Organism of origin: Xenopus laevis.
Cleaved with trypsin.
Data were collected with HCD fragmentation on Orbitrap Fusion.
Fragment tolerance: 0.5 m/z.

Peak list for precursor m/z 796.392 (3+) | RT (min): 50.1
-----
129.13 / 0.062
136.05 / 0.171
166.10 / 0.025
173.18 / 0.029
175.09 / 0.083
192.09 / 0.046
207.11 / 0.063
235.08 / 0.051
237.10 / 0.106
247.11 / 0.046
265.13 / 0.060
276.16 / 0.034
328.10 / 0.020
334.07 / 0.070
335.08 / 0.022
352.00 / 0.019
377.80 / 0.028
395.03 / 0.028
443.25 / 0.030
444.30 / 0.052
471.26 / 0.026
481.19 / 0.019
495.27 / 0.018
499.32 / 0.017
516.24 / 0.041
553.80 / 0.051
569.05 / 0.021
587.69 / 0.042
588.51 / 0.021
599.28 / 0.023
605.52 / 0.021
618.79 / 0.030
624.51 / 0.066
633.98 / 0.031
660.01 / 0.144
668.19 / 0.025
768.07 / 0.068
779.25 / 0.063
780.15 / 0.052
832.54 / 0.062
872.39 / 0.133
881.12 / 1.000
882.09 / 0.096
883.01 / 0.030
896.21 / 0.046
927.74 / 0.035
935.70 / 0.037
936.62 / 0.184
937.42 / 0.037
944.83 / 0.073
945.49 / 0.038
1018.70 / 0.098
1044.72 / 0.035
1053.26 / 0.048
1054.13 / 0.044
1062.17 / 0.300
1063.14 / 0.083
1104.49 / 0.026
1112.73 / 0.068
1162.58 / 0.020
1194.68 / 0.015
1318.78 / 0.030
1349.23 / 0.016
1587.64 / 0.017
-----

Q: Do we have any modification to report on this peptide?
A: None.

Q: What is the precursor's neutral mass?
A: Take the m/z, subtract 1.00728, multiply what remains by 3, and you get 2386.154 Da.

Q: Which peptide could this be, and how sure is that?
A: YTSFQPETDKEQFLNDLRR
Estimated probability: 0.99

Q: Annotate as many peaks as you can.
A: 175.09: y1; 166.10: y2(2+); 444.30: y3; 1318.78: y10; 660.01: y10(2+); 768.07: y12(2+); 832.54: y13(2+); 881.12: y14(2+); 1018.70: y16(2+); 1062.17: y17(2+); 1112.73: y18(2+); 265.13: b2; 499.32: b4; 247.11: b2-H2O; 334.07: b3-H2O; 237.10: a2; 471.26: a4; 872.39: y14-NH3(2+) or y14-H2O(2+); 136.05: immonium Y

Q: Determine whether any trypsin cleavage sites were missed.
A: 2 altogether: after K10 and R18.